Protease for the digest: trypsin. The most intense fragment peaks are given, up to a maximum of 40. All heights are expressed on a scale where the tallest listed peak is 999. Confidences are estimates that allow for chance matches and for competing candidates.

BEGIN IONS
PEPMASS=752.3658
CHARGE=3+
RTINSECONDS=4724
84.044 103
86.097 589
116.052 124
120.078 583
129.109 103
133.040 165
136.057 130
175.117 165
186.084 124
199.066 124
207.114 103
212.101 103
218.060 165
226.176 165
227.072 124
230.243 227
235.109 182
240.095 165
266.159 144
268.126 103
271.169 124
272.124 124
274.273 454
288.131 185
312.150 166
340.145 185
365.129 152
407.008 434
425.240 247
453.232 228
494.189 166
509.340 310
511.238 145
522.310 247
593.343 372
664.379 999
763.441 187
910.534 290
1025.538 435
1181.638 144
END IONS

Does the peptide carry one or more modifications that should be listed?
Yes, the following: cyclisation to pyroglutamate on the N-terminus and carbamidomethylation on C7.

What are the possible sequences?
{"(pyro)-QDLIFGC(cam)EQGVDFVAASFIR": "almost certain, 99%"}

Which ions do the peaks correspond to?
y1	175.12
y4	522.31
y5	593.34
y6	664.38
y7	763.44
y8	910.53
y9	1025.54
y11	1181.64
b2	227.07
b3	340.15
b4	453.23
y2-NH3	271.17
a1	84.04
a2	199.07
a3	312.15
a4	425.24
QG internal	186.08
SF-CO internal	207.11
GC(cam) internal	218.06
SF internal	235.11
GVD internal	272.12
FGC(cam) internal	365.13
Imm-L/I	86.10
Imm-F	120.08
Imm-C(cam)	133.04

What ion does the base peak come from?
m/z 664.379 = y6; the last 6 residues (AASFIR), charge 1+.

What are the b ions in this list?
b2, b3 and b4.